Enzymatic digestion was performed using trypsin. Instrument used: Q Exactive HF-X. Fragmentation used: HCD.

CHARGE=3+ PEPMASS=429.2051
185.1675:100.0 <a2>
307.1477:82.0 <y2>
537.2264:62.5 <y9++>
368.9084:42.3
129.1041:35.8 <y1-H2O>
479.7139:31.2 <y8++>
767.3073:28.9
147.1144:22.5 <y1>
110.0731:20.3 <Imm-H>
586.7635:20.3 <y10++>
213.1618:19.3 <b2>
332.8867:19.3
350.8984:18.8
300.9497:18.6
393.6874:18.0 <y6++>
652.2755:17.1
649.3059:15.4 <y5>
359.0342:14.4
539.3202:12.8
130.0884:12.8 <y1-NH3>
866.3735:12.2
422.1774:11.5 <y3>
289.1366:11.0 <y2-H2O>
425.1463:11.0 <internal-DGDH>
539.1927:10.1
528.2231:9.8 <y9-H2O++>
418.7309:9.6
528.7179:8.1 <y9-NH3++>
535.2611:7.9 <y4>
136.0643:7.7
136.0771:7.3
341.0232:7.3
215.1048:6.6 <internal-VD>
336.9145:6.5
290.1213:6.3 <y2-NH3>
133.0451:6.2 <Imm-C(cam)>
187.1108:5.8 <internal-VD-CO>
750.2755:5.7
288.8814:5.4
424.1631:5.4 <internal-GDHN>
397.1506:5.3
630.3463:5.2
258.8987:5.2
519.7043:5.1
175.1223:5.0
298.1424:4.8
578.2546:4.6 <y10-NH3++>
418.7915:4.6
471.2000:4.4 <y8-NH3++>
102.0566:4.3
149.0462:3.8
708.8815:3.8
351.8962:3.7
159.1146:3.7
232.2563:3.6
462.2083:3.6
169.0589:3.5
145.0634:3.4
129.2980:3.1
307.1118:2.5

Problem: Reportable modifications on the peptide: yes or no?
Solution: Yes, the peptide carries carbamidomethylation on C10.

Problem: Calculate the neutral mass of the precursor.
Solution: M = (m/z − 1.00728) × 3 = 1284.593 Da.

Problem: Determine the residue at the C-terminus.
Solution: Lysine, i.e. K.

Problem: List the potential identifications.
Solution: LVDGDHNIDC(+57.02)K (prob. 99%)